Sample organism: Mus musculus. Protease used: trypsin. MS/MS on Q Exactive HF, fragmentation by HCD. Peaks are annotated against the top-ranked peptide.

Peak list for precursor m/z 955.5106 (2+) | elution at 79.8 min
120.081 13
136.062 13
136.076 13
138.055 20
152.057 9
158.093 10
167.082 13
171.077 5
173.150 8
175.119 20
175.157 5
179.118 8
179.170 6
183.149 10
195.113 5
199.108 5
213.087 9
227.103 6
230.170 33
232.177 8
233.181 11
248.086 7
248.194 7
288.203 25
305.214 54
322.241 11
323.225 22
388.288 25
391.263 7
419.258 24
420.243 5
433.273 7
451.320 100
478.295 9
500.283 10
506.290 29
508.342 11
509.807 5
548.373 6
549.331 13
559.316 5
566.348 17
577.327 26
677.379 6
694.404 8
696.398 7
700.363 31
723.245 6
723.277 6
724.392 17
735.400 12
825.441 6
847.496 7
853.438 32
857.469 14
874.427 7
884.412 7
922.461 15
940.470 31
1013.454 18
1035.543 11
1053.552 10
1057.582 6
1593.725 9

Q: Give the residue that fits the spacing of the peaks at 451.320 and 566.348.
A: Here the gap is 115.028, a match for aspartate (D) with its residue mass of 115.027.

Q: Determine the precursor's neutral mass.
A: Result 1909.007 Da; calc: (m/z − 1.00728) × 2.

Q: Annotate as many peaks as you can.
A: 451.320 = y1 +K[+304.2071] | 566.348 = y2 +D | 694.404 = y3 +Q | 857.469 = y4 +Y | 1057.582 = y6 +SL | 419.258 = b1 +[+304.2071]-N | 506.290 = b2 +S | 577.327 = b3 +A | 724.392 = b4 +F | 853.438 = b5 +E | 940.470 = b6 +S | 1053.552 = b7 +L | 677.379 = y3-NH3 | 559.316 = b3-H2O | 922.461 = b6-H2O | 1035.543 = b7-H2O | 391.263 = a1 | 478.295 = a2 | 549.331 = a3 | 696.398 = a4 | 825.441 = a5 | 120.081 = immonium F | 136.076 = immonium Y | 305.214 = tag ion

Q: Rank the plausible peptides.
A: [+304.2071]-NSAFESLYQDK[+304.2071] (very strong)

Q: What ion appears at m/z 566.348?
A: m/z 566.348 is y2: the last 2 residues (DK), charge 1+.

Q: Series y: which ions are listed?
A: y1, y2, y3, y4 and y6.

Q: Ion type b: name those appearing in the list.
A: b1, b2, b3, b4, b5, b6 and b7.

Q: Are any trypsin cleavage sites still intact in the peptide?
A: No site was missed.